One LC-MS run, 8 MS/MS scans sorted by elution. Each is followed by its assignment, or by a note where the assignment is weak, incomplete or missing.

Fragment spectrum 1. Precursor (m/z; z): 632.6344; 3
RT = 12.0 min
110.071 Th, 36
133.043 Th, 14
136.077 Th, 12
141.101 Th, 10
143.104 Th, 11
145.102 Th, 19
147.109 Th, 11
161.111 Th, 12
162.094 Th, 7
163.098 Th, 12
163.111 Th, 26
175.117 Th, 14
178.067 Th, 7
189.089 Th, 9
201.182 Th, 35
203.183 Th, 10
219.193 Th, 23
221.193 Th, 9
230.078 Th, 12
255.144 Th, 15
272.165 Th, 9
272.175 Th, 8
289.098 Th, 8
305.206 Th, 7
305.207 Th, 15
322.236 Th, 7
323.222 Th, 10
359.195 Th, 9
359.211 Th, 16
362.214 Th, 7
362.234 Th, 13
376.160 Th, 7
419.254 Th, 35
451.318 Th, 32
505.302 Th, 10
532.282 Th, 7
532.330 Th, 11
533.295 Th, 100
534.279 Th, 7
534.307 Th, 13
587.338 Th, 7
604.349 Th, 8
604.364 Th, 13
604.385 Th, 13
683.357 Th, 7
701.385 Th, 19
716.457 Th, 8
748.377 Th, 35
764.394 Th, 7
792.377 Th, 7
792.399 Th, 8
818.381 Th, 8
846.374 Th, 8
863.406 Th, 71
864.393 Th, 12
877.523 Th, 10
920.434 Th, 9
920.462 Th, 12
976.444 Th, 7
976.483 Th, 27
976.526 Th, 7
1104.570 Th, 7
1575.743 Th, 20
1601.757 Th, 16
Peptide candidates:
1) [+304.2054]-GGNVC[+57.0215]QIN[+0.9840]NFQSPR | 95%
Formula: C72[13C]7H126N25[15N]O26S
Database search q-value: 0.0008
Fragment ions: 133.043 is immonium C(cam) | 175.117 is y1 | 255.144 is y2-NH3 | 272.175 is y2 | 359.211 is y3 | 362.234 is b1 | 419.254 is b2 | 505.302 is a3 | 533.295 is b3 | 534.307 is b3 iso1 | 748.377 is y6 | 764.394 is a5 | 792.399 is b5 | 846.374 is y7-NH3 | 863.406 is y7 | 920.462 is b6 | 976.483 is y8 | 1104.570 is y9

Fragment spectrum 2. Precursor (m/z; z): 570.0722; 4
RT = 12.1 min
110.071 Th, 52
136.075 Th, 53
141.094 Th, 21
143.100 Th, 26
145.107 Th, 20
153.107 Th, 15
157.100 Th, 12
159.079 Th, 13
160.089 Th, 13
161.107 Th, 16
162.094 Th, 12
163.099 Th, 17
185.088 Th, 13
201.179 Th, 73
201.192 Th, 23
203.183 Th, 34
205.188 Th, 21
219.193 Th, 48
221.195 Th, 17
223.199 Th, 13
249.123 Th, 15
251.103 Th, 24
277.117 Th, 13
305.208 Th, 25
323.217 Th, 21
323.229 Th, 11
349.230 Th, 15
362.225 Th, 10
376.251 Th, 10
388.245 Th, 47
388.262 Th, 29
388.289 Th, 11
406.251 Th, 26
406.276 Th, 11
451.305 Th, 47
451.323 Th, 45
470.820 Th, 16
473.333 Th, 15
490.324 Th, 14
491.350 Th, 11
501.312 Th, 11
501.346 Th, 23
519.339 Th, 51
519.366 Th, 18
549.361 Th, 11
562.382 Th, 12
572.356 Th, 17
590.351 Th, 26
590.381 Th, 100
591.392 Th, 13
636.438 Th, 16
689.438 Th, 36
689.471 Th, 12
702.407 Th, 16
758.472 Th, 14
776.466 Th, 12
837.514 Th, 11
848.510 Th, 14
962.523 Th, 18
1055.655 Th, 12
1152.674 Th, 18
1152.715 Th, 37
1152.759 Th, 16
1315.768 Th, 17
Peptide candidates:
1) [+304.2054]-TLAVSAN[+0.9840]YPDGK[+304.2054]K[+304.2054] | 85%
2) [+304.2054]-TLAVSANYPDGK[+304.2054]K[+304.2054] selected as M+1 | 10%
Formula: C81[13C]21H169N24[15N]3O30
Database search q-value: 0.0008
Fragment ions, assuming the first: 136.075 is immonium Y | 305.208 is whole tag | 406.251 is b1 | 451.323 is y1 | 470.820 is y3^2+ | 491.350 is a2 | 501.346 is b2-H2O | 519.339 is b2 | 562.382 is a3 | 572.356 is b3-H2O | 590.381 is b3 | 591.392 is b3 iso1 | 689.438 is b4 | 702.407 is int. PDGK[+304.2054] | 758.472 is b5-H2O | 776.466 is b5 | 962.523 is b7 | 1055.655 is y4 | 1152.715 is y5 | 1315.768 is y6

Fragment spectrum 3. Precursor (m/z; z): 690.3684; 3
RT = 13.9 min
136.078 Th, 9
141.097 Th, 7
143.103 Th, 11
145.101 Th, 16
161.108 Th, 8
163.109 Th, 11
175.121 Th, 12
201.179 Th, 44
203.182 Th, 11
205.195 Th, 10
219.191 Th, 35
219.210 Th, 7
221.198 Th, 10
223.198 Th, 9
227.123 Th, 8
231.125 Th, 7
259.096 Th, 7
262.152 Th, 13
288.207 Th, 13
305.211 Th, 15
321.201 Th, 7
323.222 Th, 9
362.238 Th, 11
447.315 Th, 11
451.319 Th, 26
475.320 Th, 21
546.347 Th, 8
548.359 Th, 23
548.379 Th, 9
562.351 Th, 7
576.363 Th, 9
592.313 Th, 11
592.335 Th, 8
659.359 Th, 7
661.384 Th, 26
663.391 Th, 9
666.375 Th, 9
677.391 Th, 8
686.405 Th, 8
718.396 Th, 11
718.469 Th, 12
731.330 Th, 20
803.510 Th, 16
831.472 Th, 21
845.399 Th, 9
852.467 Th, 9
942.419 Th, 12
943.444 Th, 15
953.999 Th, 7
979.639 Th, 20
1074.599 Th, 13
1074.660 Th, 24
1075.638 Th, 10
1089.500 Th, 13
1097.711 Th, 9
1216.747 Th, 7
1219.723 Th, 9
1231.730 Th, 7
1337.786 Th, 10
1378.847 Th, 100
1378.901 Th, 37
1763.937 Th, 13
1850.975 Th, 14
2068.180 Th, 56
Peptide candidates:
1) [+304.2054]-K[+304.2054]IEFPNPNEESR selected as M+1 | 90%
Formula: C77[13C]14H146N24[15N]2O28
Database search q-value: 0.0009
Fragment ions: 175.121 is y1 | 262.152 is y2 | 305.211 is whole tag | 731.330 is y6 | 845.399 is y7 | 942.419 is y8 | 979.639 is b3 | 1089.500 is y9 | 1337.786 is b6

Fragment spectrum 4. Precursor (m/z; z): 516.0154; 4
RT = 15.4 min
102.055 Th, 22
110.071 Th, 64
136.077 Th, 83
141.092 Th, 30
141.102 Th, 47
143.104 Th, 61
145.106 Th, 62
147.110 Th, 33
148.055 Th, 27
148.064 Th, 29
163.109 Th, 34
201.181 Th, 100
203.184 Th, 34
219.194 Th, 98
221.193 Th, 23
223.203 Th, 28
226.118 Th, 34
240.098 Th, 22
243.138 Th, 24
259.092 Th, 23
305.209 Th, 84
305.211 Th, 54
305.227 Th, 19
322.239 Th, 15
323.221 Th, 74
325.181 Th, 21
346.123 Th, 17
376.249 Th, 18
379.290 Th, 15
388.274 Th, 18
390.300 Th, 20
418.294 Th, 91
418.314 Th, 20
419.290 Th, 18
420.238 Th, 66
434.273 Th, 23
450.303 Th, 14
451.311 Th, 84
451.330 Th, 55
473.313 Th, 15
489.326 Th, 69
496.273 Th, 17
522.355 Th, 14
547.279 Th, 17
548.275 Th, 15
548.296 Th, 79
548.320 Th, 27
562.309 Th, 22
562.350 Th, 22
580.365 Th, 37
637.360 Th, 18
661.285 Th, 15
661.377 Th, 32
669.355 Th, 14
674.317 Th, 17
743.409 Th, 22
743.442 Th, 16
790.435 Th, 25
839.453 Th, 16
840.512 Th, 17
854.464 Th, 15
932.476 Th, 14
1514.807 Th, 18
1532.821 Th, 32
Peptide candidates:
1) [+304.2054]-N[+0.9840]QIEAAEQEYEK[+304.2054] | 98%
Formula: C75[13C]14H141N21[15N]2O32
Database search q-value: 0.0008
Fragment ions: 102.055 is immonium E | 136.077 is immonium Y | 305.211 is whole tag | 420.238 is b1 | 434.273 is y1-NH3 | 451.311 is y1 | 548.296 is b2 | 562.350 is y2-H2O | 580.365 is y2 | 661.377 is b3 | 743.409 is y3 | 790.435 is b4 | 854.464 is y4-H2O | 932.476 is b6

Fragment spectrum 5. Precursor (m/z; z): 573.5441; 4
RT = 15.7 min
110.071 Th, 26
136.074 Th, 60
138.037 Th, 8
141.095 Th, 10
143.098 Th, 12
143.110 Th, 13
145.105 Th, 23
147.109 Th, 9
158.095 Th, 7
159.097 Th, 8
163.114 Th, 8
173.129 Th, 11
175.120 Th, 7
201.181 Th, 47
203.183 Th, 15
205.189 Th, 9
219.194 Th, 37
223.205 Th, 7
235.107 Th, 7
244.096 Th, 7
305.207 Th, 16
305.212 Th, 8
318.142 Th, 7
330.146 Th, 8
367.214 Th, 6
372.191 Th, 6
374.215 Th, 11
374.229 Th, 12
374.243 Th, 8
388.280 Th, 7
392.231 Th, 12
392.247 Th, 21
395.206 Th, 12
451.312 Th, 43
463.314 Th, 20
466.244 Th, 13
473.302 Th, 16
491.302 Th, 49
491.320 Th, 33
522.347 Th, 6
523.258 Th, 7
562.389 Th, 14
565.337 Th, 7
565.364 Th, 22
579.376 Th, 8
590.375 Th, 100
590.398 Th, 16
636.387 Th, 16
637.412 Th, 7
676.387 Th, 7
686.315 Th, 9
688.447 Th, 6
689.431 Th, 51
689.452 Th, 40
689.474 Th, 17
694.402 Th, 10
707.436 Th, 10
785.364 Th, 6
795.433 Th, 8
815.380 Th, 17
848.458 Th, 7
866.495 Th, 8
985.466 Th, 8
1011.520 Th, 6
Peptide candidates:
1) TVGHAGYELGADASGVVAGGAK[+304.2054] | 99%
Formula: C92[13C]7H159N28[15N]O33
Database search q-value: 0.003
Fragment ions: 110.071 is immonium H | 136.074 is immonium Y | 173.129 is a2 | 305.212 is whole tag | 395.206 is b4 | 451.312 is y1 | 466.244 is b5 | 473.302 is y8-NH3^2+ | 522.347 is y2 | 523.258 is b6 | 579.376 is y3 | 636.387 is y4 | 686.315 is b7 | 707.436 is y5 | 815.380 is b8 | 985.466 is b10

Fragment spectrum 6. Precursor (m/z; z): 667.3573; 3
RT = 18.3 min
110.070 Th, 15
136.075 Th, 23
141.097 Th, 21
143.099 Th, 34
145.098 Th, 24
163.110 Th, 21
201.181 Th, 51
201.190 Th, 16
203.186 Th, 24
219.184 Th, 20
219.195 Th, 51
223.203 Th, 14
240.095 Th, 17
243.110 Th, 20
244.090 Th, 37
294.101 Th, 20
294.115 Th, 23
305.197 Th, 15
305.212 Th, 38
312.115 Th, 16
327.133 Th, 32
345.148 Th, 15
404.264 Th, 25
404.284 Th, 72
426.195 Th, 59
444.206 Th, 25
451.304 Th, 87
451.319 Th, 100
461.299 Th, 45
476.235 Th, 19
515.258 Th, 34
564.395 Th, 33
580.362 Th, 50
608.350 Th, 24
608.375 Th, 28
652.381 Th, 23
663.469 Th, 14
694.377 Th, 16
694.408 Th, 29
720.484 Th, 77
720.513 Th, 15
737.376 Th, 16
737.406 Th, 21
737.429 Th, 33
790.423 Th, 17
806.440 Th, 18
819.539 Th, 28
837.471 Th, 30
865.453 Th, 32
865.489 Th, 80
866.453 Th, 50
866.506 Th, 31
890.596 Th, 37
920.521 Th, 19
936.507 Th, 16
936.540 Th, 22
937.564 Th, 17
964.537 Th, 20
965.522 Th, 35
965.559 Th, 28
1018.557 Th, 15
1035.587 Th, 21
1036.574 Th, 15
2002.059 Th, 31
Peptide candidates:
1) [+304.2054]-VGFEQVVNQNEK[+304.2054] selected as M+1 | 65%
2) [+304.2054]-VGFEQ[+0.9840]VVNQNEK[+304.2054] | 25%
Fragment ions, assuming the first: 305.212 is whole tag | 404.284 is b1 | 451.319 is y1 | 461.299 is b2 | 580.362 is y2 | 608.375 is b3 | 694.408 is y3 | 737.406 is b4 | 837.471 is a5 | 865.489 is b5 | 866.506 is b5 iso1 | 936.507 is y5 | 936.540 is a6 | 964.537 is b6 | 1018.557 is y6-NH3 | 1035.587 is y6 | 1036.574 is y6 iso1

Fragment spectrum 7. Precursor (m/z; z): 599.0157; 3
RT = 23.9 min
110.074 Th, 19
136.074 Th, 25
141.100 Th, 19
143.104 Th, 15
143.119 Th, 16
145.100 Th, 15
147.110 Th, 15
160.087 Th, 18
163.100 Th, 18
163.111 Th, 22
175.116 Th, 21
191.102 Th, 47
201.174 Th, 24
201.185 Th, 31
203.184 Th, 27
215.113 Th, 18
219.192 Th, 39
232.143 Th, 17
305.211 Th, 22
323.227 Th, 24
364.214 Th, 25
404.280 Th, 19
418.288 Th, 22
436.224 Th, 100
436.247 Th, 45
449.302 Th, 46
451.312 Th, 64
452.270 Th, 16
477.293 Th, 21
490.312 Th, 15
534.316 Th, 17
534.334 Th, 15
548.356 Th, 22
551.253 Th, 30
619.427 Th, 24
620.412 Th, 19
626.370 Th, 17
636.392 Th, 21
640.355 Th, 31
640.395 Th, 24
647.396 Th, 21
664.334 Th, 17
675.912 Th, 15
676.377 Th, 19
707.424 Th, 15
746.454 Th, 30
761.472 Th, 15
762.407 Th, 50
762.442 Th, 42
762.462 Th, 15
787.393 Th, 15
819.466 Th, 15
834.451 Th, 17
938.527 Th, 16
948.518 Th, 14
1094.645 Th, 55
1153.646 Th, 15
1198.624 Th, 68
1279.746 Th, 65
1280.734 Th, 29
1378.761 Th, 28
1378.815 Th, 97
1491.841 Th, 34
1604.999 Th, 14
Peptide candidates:
1) [+304.2054]-IK[+304.2054]EN[+0.9840]GGAVLLTA | 98%
Formula: C66[13C]14H139N19[15N]2O24
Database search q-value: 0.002
Fragment ions: 191.102 is y2 | 305.211 is whole tag | 418.288 is b1 | 490.312 is b3^2+ | 626.370 is y7-H2O | 640.395 is b7^2+ | 746.454 is b9^2+ | 1094.645 is b4 | 1279.746 is b7 | 1280.734 is b7 iso1 | 1378.815 is b8 | 1491.841 is b9 | 1604.999 is b10

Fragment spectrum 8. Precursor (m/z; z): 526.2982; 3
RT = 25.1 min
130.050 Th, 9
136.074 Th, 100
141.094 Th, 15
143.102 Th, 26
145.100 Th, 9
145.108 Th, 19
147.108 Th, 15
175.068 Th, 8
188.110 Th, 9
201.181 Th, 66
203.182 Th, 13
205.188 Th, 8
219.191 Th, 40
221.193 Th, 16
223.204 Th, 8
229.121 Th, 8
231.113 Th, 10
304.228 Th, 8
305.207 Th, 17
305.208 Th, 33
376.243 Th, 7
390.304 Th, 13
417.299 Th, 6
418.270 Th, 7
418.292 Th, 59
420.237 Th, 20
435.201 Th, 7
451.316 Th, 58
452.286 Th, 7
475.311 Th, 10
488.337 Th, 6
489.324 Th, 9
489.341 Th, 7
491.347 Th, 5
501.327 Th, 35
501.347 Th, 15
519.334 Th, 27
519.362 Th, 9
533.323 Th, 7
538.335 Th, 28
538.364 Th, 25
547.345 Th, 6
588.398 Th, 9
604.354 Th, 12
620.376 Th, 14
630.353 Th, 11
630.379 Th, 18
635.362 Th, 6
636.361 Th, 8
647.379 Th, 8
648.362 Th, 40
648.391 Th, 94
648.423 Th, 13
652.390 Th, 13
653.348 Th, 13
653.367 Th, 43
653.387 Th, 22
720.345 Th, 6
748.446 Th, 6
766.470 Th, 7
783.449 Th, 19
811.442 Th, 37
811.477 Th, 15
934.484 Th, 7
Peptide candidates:
1) [+304.2054]-LTEYIN[+0.9840]SK[+304.2054] | 65%
2) [+304.2054]-LTEYINSK[+304.2054] selected as M+1 | 35%
Fragment ions, assuming the first: 136.074 is immonium Y | 229.121 is int. IN[+0.9840] | 305.208 is whole tag | 390.304 is a1 | 418.292 is b1 | 451.316 is y1 | 491.347 is a2 | 501.327 is b2-H2O | 519.334 is b2 | 538.364 is y2 | 620.376 is a3 | 630.379 is b3-H2O | 635.362 is y3-H2O | 636.361 is y3-NH3 | 648.391 is b3 | 653.387 is y3 | 748.446 is y4-H2O | 766.470 is y4 | 783.449 is a4 | 811.442 is b4

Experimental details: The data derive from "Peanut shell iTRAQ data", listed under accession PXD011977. The sample analysed here came from Arachis hypogaea. The sample was digested using trypsin. Spectra from TripleTOF 5600.